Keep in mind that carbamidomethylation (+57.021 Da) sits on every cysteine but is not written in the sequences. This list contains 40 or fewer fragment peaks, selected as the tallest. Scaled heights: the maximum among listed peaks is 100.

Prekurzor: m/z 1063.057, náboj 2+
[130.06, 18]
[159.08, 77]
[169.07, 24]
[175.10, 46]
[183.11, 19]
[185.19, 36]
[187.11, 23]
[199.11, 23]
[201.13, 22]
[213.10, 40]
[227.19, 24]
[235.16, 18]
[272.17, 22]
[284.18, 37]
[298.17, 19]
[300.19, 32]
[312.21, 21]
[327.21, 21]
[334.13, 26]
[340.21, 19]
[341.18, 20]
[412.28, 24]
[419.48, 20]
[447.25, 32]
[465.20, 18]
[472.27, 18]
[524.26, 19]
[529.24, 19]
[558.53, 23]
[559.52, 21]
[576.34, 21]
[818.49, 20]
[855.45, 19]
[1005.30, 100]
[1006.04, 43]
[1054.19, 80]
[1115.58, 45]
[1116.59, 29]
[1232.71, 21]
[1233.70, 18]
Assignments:
b2	213.10
b3	284.18
b4	447.25
y1-NH3	130.06
y2-NH3	201.13
y3-NH3	300.19
a2	185.19
precursor-H2O²⁺	1054.19
Proposed peptide: IVAYVVGDAESDTLIDFVAK
Match probability: 60%
Lower-ranked matches: another sequence or form - 40%
Measured neutral mass: 2124.099 Da

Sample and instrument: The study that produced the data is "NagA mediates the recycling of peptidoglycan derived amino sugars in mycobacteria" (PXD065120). The sample analysed here came from Mycolicibacterium smegmatis. The sample: material: whole cells; medium: Middlebrook 7H9; time: mid-exponential phase (OD600 0.8); genotype: wild type. Proteolytic enzyme: trypsin. Mass spectrometer used: Orbitrap Fusion. Fragment tolerance: 0.5 m/z.